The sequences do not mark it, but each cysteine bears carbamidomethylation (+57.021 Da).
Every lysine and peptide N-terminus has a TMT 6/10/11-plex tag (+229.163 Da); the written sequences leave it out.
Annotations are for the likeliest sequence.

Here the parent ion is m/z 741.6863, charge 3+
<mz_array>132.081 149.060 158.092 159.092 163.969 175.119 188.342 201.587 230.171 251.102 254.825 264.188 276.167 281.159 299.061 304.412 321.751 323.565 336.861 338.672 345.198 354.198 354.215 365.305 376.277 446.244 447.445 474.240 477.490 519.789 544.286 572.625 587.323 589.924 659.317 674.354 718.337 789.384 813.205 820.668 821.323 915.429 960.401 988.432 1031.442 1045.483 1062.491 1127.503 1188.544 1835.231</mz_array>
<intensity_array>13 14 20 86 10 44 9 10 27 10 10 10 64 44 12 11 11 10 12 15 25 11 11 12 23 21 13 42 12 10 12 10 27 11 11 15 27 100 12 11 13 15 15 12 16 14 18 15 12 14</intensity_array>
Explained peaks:
y1 +R: 175.119
y2 +T: 276.167
y4²⁺ +RE: 281.159
y5²⁺ +D: 338.672
b1 +D: 345.198
b2 +E: 474.240
b3 +L: 587.323
b4 +S: 674.354
b5 +D: 789.384
b7 +WS: 1062.491
y1-NH3: 158.092
y4-NH3: 544.286
y5-NH3: 659.317
y8-NH3: 960.401
y9-NH3: 1031.442
a2: 446.244
imm W: 159.092
intact tag: 230.171
Shortlist:
1) DELSDWSLAGEDDRETR 99%
Formula: C89[13C]4H144N25[15N]O37
Error: +3.6 ppm
Intensity explained: 60%
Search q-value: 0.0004
Protein: RNA-binding protein FXR1 (Fxr1, Q61584)
Position in protein: 446-462
Taxon: Mus musculus

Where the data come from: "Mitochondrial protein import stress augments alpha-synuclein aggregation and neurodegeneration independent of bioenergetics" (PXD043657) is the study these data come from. Origin (species): Mus musculus. Sample details: material: spinal cord, Triton X-100 insoluble fraction; extract: 0.5% Triton X-100 insoluble fraction. Proteins were subjected to digestion with trypsin. The instrument was Orbitrap Fusion Lumos.